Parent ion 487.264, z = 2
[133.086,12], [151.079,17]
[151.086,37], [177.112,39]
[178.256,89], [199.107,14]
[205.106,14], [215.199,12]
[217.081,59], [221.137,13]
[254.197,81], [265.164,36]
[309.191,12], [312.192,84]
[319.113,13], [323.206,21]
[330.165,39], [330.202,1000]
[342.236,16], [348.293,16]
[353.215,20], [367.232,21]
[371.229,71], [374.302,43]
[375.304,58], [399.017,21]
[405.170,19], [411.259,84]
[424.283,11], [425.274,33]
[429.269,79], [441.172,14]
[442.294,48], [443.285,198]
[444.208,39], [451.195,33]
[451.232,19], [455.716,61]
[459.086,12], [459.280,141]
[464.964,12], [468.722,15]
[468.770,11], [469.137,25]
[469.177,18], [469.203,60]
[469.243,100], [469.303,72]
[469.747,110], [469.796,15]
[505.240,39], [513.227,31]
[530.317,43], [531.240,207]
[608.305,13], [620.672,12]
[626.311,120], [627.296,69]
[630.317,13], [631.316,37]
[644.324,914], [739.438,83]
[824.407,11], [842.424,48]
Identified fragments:
330.202,y3
443.285,y4
530.317,y5
217.081,b2
330.165,b3
444.208,b4
531.240,b5
644.324,b6
842.424,b8
312.192,y3-H2O
425.274,y4-H2O
739.438,y7-H2O
513.227,b5-H2O
626.311,b6-H2O
627.296,b6-NH3
824.407,b8-H2O
199.107,internal PT
Peptide matches:
- SEINSLPTI	0.99
Source protein: Nucleolar protein 10 (NOL10, Q9BSC4) | Protein's organism: Homo sapiens | Residues the ladder does not order: S1-E2, P7-T8

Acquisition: Sample: Homo sapiens. Experimental condition: material: brain tumor tissue; clinical group: medulloblastoma; extract: HLA class I immunoprecipitation (W6/32). Measurement was carried out with no protease digestion. Setup: Orbitrap Fusion Lumos, CID.